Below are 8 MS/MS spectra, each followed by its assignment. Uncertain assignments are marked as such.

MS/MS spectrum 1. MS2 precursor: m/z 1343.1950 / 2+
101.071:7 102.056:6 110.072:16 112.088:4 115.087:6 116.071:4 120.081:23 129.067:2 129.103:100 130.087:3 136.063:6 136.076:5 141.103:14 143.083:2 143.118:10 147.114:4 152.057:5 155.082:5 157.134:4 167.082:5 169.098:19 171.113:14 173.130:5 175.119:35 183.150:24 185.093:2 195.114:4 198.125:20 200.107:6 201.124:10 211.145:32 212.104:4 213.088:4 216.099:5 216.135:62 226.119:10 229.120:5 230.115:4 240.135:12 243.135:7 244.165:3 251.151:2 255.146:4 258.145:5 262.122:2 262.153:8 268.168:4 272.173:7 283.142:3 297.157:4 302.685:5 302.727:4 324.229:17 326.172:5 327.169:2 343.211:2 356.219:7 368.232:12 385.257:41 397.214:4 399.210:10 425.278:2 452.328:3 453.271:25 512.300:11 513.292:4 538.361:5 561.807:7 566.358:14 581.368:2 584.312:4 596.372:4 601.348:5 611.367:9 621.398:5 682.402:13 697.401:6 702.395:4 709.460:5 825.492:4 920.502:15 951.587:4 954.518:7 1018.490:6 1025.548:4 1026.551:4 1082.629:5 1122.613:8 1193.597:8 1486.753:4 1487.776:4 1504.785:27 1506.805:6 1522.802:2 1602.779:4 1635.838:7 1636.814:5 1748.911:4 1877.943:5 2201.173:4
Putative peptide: GLSKPLLELMPTLGTDAFTFS[Phospho]PIR picked at isotope +1 [good, 95%]
Interpreted peaks: imm E 102.056 | imm R-17 112.088 | imm F 120.081 | a2 143.118 | b2 171.113 | y1 175.119 | b3-18 240.135 | b3 258.145 | internal-PLL 324.229 | internal-LLE 356.219 | b4-18 368.232 | y3 385.257 | internal-PLLE 453.271 | internal-PLLEL 566.358 | b6 596.372 | y5-98 601.348 | y6-98 702.395 | b7 709.460 | y8-98 920.502 | b9 951.587 | b10 1082.629 | y11-98 1193.597 | y14-98 1504.785 | y16-98 1748.911 | y17-98 1877.943 | y20-98 2201.173

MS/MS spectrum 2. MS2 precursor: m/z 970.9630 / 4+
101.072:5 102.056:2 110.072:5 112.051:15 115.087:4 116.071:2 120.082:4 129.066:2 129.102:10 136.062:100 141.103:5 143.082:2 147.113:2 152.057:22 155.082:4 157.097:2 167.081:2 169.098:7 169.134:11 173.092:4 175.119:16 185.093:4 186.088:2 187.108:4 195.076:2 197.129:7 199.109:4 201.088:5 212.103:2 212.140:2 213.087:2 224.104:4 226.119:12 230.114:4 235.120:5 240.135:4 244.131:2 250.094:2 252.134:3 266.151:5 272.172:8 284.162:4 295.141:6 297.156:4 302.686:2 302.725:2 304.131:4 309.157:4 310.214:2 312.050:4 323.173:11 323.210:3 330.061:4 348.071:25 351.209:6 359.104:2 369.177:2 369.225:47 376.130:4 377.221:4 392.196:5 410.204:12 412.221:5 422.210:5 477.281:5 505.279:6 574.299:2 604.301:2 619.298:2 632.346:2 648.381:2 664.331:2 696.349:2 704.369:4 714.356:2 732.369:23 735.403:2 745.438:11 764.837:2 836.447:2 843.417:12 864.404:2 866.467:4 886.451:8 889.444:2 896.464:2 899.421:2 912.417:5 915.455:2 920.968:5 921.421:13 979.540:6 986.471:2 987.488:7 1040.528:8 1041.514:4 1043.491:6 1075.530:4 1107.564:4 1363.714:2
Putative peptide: SPGPAPPQPGPGPVSVSGSTQS[Phospho]PQAAASGVAPHPPVT[Phospho]PPR picked at isotope +2 [tentative, 40%]; alternatively SPGPAPPQPGPGPVS[Phospho]VSGSTQSPQAAASGVAPHPPVT[Phospho]PPR picked at isotope +2 [speculative, 15%]; alternatively SPGPAPPQPGPGPVSVS[Phospho]GSTQSPQAAASGVAPHPPVT[Phospho]PPR picked at isotope +2 [speculative, 15%]; alternatively SPGPAPPQPGPGPVSVSGS[Phospho]TQSPQAAASGVAPHPPVT[Phospho]PPR picked at isotope +2 [speculative, 10%]
Localization is not certain.
Interpreted peaks for the first candidate: imm Q 101.072 | imm H 110.072 | a2 157.097 | b2-18 167.081 | y1 175.119 | b2 185.093 | internal-GPG 212.103 | b3-18 224.104 | internal-GPA 226.119 | internal-AAS 230.114 | internal-VSG 244.131 | internal-PGP 252.134 | internal-PAP 266.151 | y2 272.172 | internal-PVS 284.162 | internal-PQA 297.156 | internal-PGPG 309.157 | internal-PPQ 323.173 | y3 369.225 | internal-T[Phospho]PP 376.130 | b5-18 392.196 | b5 410.204 | y7(2+) 422.210 | internal-PGPGPV 505.279 | internal-PPQPGP 574.299 | b7 604.301 | y6-98 648.381 | y13(2+) 696.349 | a8 704.369 | b8-18 714.356 | b8 732.369 | y7-98 745.438 | y7 843.417 | y18-98(2+) 866.467 | b10 886.451 | y18(2+) 915.455 | y9-98 979.540 | b12 1040.528

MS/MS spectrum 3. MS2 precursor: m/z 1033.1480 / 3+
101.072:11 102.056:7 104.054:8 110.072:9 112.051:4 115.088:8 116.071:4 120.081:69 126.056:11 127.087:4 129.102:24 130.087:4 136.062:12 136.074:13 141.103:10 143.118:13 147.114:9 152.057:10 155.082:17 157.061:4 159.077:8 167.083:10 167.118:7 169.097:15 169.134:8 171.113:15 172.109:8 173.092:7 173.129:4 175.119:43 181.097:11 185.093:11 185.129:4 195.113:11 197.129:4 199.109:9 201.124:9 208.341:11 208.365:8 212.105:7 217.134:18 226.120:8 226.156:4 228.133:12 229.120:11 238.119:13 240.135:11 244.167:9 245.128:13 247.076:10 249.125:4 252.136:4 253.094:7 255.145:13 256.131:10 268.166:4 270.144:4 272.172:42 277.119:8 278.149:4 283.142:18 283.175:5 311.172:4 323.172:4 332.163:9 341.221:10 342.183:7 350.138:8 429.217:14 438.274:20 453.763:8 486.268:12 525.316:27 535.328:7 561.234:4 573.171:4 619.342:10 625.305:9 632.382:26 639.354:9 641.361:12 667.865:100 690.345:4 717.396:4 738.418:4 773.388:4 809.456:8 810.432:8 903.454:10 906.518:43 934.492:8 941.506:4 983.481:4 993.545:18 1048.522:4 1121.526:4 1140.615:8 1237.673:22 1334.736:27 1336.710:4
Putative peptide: ILNRTS[Phospho]AAT[Phospho]MSSNPGTPPFSPGLNPGVPR picked at isotope +1 [speculative, 20%]; alternatively ILNRT[Phospho]SAAT[Phospho]MSSNPGTPPFSPGLNPGVPR picked at isotope +1 [speculative, 10%]; alternatively ILNRTS[Phospho]AATMSS[Phospho]NPGTPPFSPGLNPGVPR picked at isotope +1 [speculative, 10%]; alternatively ILNRTS[Phospho]AATMS[Phospho]SNPGTPPFSPGLNPGVPR picked at isotope +1 [speculative, 5%]
Localization is not certain.
Interpreted peaks for the first candidate: imm M 104.054 | imm F 120.081 | y1 175.119 | internal-PGT-18 238.119 | y2-17 255.145 | internal-PGT 256.131 | internal-PGL 268.166 | y2 272.172 | internal-PFS 332.163 | b3 341.221 | internal-PPF 342.183 | internal-PPFS 429.217 | y9(2+) 453.763 | y5 525.316 | y12(2+) 619.342 | y6 639.354 | y13(2+) 667.865 | b7-98 738.418 | y8 809.456 | y9 906.518 | y10 993.545 | b10-98 1121.526 | y11 1140.615 | y12 1237.673 | y13 1334.736

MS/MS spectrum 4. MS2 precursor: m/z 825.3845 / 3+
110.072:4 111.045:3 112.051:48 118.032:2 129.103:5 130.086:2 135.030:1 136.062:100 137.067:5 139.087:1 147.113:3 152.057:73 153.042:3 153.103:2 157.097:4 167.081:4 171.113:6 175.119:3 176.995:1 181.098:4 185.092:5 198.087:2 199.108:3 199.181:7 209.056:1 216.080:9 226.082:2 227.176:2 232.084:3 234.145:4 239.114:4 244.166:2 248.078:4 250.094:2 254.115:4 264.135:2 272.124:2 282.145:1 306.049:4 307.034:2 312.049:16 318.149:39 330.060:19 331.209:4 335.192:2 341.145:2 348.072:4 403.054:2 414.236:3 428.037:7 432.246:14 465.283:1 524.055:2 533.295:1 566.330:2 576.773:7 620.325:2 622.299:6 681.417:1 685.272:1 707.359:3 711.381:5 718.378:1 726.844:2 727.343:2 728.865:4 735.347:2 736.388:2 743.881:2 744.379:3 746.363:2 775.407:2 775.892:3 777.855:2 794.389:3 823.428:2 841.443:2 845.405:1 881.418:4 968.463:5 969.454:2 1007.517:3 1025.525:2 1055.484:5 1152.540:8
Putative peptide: LITHTSTSTT[Phospho]PTPSSSSSSTPTSK picked at isotope +1 [tentative, 55%]; alternatively LITHTSTSTTPT[Phospho]PSSSSSSTPTSK picked at isotope +1 [speculative, 25%]; alternatively LITHTSTST[Phospho]TPTPSSSSSSTPTSK picked at isotope +1 [speculative, 15%]
Localization is not certain.
Interpreted peaks for the first candidate: imm H 110.072 | y1-18 129.103 | y1-17 130.086 | y1 147.113 | a2 199.181 | b2 227.176 | y2 234.145 | y3 335.192 | y4-18 414.236 | y4 432.246 | b4 465.283 | y5 533.295 | b5 566.330 | y12(2+) 576.773 | y6 620.325 | y7 707.359 | y8 794.389 | b8-18 823.428 | b8 841.443 | y9 881.418 | y10 968.463 | b10-98 1025.525 | y11 1055.484 | y12 1152.540

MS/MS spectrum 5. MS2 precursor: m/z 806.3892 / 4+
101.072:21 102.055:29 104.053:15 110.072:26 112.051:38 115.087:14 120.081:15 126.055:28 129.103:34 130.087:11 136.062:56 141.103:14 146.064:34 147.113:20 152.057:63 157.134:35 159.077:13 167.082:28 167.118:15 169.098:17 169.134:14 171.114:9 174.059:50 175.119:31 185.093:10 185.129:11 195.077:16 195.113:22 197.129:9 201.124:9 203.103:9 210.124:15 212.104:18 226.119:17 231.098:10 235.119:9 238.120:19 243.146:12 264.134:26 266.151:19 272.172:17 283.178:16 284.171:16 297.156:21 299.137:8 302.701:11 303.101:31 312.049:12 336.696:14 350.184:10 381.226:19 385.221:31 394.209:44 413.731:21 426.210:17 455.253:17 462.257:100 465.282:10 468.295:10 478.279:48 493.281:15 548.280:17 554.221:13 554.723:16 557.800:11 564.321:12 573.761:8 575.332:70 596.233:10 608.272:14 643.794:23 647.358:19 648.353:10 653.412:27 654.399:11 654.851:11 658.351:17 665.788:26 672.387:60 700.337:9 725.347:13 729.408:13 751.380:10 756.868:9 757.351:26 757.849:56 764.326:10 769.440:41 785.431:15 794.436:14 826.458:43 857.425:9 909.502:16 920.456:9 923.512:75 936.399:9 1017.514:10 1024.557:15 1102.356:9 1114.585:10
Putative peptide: KNS[Phospho]TLS[Phospho]ITSNANNQPPAQVATPPAQQQVR picked at isotope +2 [speculative, 15%]; alternatively KNS[Phospho]TLSITS[Phospho]NANNQPPAQVATPPAQQQVR picked at isotope +2 [speculative, 10%]; alternatively KNSTLS[Phospho]ITS[Phospho]NANNQPPAQVATPPAQQQVR picked at isotope +2 [speculative, 10%]; alternatively KNST[Phospho]LS[Phospho]ITSNANNQPPAQVATPPAQQQVR picked at isotope +2 [speculative, 10%]
Localization is not certain.
Interpreted peaks for the first candidate: imm Q 101.072 | y1 175.119 | b2-17 226.119 | b2 243.146 | y3-17 385.221 | y7(2+) 413.731 | y8(2+) 462.257 | y6 729.408 | y15-18(2+) 785.431 | y15(2+) 794.436 | y7 826.458 | y8 923.512 | y9 1024.557

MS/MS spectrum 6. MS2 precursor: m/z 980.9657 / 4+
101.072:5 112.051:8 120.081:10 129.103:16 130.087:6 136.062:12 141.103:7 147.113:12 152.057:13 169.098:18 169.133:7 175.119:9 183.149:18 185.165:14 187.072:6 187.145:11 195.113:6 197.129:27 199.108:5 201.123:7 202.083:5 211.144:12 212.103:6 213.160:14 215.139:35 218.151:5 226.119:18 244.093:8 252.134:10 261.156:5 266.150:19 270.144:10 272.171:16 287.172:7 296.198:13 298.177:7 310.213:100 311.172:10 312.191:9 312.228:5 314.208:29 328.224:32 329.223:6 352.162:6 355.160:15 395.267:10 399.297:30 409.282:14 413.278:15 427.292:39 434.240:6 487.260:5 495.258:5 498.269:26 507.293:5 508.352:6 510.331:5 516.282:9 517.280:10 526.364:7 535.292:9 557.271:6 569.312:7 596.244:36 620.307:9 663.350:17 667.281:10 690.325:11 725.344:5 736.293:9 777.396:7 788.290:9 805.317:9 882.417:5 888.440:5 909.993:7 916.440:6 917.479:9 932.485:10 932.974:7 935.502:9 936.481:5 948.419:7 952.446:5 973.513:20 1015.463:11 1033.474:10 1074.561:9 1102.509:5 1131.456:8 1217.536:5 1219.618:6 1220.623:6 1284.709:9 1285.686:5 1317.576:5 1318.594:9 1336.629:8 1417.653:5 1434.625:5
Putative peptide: SNQNLNAGVT[Phospho]PAADADQPQEPPAPATPITPVNPASFNK picked at isotope +1 [tentative, 50%]; alternatively SNQNLN[Deamidated]AGVT[Phospho]PAADADQPQEPPAPATPITPVNPASFNK [speculative, 20%]; alternatively SNQNLNAGVT[Phospho]PAADADQ[Deamidated]PQEPPAPATPITPVNPASFNK [speculative, 5%]; alternatively SNQNLNAGVT[Phospho]PAADADQPQ[Deamidated]EPPAPATPITPVNPASFNK [speculative, 5%]
The 1 Da shift has two readings: isotope or deamidation.
Interpreted peaks for the first candidate: imm Q 101.072 | imm F 120.081 | y1-18 129.103 | y1-17 130.087 | y1 147.113 | b2 202.083 | y2 261.156 | y9(2+) 487.260 | y4 495.258 | b5 557.271 | y6 663.350 | y7 777.396 | y18(2+) 909.993 | y9 973.513 | y10 1074.561 | y12 1284.709 | b13 1318.594

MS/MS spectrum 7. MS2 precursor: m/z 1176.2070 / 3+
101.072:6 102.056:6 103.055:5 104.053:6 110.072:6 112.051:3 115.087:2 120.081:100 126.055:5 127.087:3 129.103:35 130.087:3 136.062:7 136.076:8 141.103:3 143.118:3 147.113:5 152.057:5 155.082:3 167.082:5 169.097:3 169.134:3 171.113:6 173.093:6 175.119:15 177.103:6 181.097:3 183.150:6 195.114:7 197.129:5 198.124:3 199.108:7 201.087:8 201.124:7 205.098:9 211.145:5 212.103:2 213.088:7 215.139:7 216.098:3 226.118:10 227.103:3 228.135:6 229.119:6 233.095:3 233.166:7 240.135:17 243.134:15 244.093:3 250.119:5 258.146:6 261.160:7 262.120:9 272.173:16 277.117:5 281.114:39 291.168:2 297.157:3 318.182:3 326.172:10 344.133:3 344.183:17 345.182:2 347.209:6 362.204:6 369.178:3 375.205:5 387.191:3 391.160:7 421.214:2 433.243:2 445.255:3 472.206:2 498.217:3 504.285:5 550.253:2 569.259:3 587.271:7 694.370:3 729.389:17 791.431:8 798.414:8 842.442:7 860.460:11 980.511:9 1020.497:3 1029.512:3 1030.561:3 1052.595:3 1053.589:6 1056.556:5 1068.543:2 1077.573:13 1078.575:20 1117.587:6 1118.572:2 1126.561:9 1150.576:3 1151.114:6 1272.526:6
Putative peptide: LETMFENYPPPEEIKS[Phospho]PVATFKS[Phospho]PQAAAGSK picked at isotope +2 [tentative, 60%]; alternatively LETMFENYPPPEEIKSPVAT[Phospho]FKS[Phospho]PQAAAGSK picked at isotope +2 [speculative, 15%]; alternatively LETMFENY[Phospho]PPPEEIKSPVATFKS[Phospho]PQAAAGSK picked at isotope +2 [speculative, 5%]
Localization is not certain.
Interpreted peaks for the first candidate: imm Q 101.072 | imm E 102.056 | imm M 104.053 | imm F 120.081 | y1-18 129.103 | y1-17 130.087 | imm Y 136.076 | y1 147.113 | y4-17(2+) 173.093 | a2 215.139 | internal-AGS 216.098 | b2 243.134 | y3 291.168 | internal-PQA 297.157 | b3-18 326.172 | b3 344.183 | y4-17 345.182 | y4 362.204 | internal-FEN 391.160 | y5 433.243 | y6 504.285 | internal-PPPEE 550.253 | y8 729.389 | y9-98 798.414

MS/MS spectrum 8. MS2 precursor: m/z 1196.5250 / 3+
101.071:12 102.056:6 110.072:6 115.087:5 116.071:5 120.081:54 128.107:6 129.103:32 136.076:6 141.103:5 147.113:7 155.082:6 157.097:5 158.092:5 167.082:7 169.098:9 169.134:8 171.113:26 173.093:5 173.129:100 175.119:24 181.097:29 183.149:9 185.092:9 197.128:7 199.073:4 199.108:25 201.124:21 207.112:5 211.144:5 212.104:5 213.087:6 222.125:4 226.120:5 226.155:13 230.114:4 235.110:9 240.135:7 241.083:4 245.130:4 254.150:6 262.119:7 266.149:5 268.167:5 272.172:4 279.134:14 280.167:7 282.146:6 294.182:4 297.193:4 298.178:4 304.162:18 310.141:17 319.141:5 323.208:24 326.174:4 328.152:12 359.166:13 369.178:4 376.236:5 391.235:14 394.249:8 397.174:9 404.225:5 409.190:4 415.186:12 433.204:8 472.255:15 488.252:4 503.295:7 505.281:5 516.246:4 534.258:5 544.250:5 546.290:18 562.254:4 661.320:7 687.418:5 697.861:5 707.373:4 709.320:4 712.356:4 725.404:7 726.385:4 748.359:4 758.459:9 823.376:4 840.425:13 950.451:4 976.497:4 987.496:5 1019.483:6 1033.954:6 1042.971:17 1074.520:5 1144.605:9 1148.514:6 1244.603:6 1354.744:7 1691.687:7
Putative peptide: TVPTESFFNFFSPPKAPTDDDES[Phospho]TTSDIEER picked at isotope +1 [fair, 70%]; alternatively TVPTESFFNFFSPPKAPTDDDEST[Phospho]TSDIEER picked at isotope +1 [speculative, 10%]
Localization is not certain.
Interpreted peaks for the first candidate: imm E 102.056 | imm F 120.081 | y1-17 158.092 | a2 173.129 | y1 175.119 | b2 201.124 | b3-18 280.167 | internal-SPP 282.146 | internal-PKA 297.193 | b3 298.178 | y2 304.162 | internal-PTE-18 310.141 | internal-PPK 323.208 | internal-PTE 328.152 | internal-PPKA 394.249 | internal-FFN 409.190 | y3-18 415.186 | y3 433.204 | y4 546.290 | internal-PTESF 562.254 | y5 661.320 | internal-PTESFF 709.320 | y6 748.359 | y8 950.451 | y9-98 1019.483 | y19-98(2+) 1042.971 | y10-98 1148.514 | y15-98 1691.687

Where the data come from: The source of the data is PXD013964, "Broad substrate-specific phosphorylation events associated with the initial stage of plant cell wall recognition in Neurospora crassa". Biological source: Neurospora crassa. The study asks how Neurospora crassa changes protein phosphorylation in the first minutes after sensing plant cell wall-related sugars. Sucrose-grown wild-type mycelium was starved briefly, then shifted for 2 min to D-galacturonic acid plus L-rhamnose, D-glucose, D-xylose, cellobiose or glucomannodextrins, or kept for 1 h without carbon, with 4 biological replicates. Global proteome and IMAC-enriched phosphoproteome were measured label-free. Proteolysis: trypsin. The spectra were recorded on Q Exactive.